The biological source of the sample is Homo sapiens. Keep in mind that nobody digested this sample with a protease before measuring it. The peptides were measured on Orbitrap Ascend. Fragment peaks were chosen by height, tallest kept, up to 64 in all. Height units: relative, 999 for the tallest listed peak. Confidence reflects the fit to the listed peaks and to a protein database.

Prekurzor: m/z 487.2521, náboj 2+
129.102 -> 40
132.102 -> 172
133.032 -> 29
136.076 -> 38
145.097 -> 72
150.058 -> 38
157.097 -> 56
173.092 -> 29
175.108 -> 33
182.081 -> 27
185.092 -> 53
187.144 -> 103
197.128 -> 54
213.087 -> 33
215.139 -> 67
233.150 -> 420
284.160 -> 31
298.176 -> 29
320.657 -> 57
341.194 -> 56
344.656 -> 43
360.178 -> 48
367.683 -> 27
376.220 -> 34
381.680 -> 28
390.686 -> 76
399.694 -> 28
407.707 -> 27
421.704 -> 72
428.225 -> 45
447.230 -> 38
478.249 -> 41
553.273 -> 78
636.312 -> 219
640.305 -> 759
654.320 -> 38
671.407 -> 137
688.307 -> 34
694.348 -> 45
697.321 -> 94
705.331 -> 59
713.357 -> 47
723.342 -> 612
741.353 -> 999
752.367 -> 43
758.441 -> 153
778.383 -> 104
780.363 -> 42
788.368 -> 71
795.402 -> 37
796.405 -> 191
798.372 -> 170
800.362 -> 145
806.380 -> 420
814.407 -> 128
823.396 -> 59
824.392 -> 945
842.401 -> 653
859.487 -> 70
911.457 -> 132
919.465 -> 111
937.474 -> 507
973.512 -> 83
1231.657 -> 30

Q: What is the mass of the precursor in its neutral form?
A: 972.490 Da. Working: subtract the proton mass 1.00728 from the m/z, then multiply by 2.

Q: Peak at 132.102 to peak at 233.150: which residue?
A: Measured gap 101.048 versus residue mass 101.048: a match to threonine (T).

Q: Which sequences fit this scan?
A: SPRSPDTTL
How sure: confident
Other contenders: none

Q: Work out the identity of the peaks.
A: {"y1 +L": 132.102, "y2 +T": 233.150, "b2 +SP": 185.092, "b3 +R": 341.194, "b4 +S": 428.225, "b6 +PD": 640.305, "b6++": 320.657, "b7 +T": 741.353, "b8 +T": 842.401, "b8++": 421.704, "y2-H2O": 215.139, "b7-H2O": 723.342, "b8-H2O": 824.392, "a2": 157.097, "a7": 713.357, "a8": 814.407, "parent-H2O++": 478.249, "internal PD": 213.087, "internal PRSPD": 553.273, "internal PRSPDT": 654.320}

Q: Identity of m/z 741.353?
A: Assignment for m/z 741.353: b7, i.e. the first 7 residues (SPRSPDT), charge 1+.

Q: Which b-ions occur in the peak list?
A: b2, b3, b4, b6, b7 and b8.

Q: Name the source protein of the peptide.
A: Mucin-12 (MUC12, Q9UKN1), residues 1697 to 1705.

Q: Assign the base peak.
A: The peak at m/z 741.353 is the ion b7, which here means the first 7 residues (SPRSPDT), charge 1+.